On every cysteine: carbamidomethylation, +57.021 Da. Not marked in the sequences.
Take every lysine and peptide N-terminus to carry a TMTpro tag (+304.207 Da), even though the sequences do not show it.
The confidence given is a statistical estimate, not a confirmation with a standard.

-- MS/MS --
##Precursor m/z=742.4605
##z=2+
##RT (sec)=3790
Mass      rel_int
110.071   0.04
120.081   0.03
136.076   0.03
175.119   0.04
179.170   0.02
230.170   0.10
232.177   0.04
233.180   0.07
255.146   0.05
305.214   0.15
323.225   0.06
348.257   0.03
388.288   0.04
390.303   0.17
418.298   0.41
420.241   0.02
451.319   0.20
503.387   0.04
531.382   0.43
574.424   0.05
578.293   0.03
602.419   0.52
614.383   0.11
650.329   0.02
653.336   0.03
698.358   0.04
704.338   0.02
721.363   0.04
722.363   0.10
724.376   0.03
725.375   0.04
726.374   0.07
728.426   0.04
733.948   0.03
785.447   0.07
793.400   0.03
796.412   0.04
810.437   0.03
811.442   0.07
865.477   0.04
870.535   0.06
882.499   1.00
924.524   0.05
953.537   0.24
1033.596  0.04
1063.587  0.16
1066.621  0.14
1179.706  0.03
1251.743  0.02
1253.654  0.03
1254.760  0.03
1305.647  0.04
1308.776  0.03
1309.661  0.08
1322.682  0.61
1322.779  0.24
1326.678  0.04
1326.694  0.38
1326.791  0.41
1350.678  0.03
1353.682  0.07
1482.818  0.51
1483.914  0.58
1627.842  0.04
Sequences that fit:
1. LLAPGNYK | 99%
Elemental formula: C57[13C]14H116N12[15N]4O17; Calculated monoisotopic mass: 1482.9055 Da; Explained intensity: 52%; Bond coverage: 7 of 7; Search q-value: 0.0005; Protein: Carboxypeptidase E (Cpe, A0ABZ3NNB1); Species: Rattus norvegicus
Matched peaks: 451.319 is y1+ | 614.383 is y2+ | 728.426 is y3+ | 785.447 is y4+ | 882.499 is y5+ | 953.537 is y6+ | 1066.621 is y7+ | 418.298 is b1+ | 531.382 is b2+ | 602.419 is b3+ | 870.535 is b6+ | 1033.596 is b7+ | 865.477 is y5-NH3+ | 390.303 is a1+ | 503.387 is a2+ | 574.424 is a3+ | 733.948 is prec-NH3++ | 1483.914 is prec+ | 136.076 is Y immonium | 305.214 is whole tag

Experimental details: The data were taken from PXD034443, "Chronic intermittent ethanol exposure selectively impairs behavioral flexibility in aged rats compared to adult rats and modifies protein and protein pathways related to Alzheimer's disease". The sample is from Rattus norvegicus. Conditions of this sample: material: hippocampus; time: aged (70 weeks old at start); tmt mix: ethanol gavage and water gavage rats; fraction: 21. Protease: trypsin. These spectra were measured on Q Exactive HF.